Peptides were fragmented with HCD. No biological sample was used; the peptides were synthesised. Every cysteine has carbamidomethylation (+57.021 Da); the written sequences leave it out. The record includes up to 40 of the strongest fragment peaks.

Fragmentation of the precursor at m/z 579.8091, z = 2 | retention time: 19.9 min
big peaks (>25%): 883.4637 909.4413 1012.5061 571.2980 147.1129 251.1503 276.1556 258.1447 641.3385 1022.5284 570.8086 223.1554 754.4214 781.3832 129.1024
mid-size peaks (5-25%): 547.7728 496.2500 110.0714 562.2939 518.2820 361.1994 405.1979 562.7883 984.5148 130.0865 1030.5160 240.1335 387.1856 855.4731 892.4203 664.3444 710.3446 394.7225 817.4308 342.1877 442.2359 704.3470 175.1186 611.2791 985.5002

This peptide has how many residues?
Residues: 10.

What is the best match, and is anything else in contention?
GQRLGELEEK - 0.99

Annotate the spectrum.
m/z 129.1024: y1-H2O
m/z 130.0865: y1-NH3
m/z 147.1129: y1
m/z 258.1447: y2-H2O
m/z 276.1556: y2
m/z 342.1877: b3
m/z 387.1856: y3-H2O
m/z 405.1979: y3
m/z 442.2359: b8 2+
m/z 518.2820: y4
m/z 570.8086: precursor-H2O 2+
m/z 571.2980: precursor-NH3 2+
m/z 641.3385: b6
m/z 704.3470: y6
m/z 754.4214: b7
m/z 817.4308: y7
m/z 855.4731: a8
m/z 883.4637: b8
m/z 984.5148: a9
m/z 1012.5061: b9
Likely interfering peptide: HLQAVDYASR/2 at m/z 580.30, with y1 175.1186, b2 251.1503, y4 496.2500, y5 611.2791, b6 664.3444, y6 710.3446, y7 781.3832, y8 909.4413, y9 1022.5284